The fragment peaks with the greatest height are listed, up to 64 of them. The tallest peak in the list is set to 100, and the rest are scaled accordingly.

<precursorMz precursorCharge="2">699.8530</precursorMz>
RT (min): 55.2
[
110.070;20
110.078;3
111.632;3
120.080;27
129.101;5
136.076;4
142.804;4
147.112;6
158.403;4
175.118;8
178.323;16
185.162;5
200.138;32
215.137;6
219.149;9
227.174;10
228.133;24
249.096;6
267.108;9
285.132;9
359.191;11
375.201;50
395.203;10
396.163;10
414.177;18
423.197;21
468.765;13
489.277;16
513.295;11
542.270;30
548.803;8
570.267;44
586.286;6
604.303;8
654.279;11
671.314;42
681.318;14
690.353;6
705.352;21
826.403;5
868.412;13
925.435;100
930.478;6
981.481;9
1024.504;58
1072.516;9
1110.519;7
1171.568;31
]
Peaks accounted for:
ion	m/z
y1 +R	175.118
y4 +SQV	489.277
y5 +D	604.303
y6 +T	705.352
y7 +Y	868.412
y8 +G	925.435
y9 +V	1024.504
y10 +F	1171.568
y10^2	586.286
b2 +NL	228.133
b3 +F	375.201
a2	200.138
immonium F	120.080
immonium Y	136.076
Candidate: NLFVGYTDSQVR (confident)
Chemical formula: C62H95N17O20; Error: -1.8 ppm; Intensity explained: 50%; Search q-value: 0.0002; Measured neutral mass: 1397.691 Da; Termini: one end was not made by the enzyme; Stretches of unproven order: N1-L2, S9-V11

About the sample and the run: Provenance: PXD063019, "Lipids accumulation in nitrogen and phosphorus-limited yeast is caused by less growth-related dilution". Organisms in this study: Yarrowia lipolytica and Rhodotorula toruloides. Conditions of this sample: strain: IFO0880; material: cells; method: label-free data-dependent acquisition, Orbitrap Fusion Lumos. The sample was digested using trypsin. Ion dissociation was performed by HCD.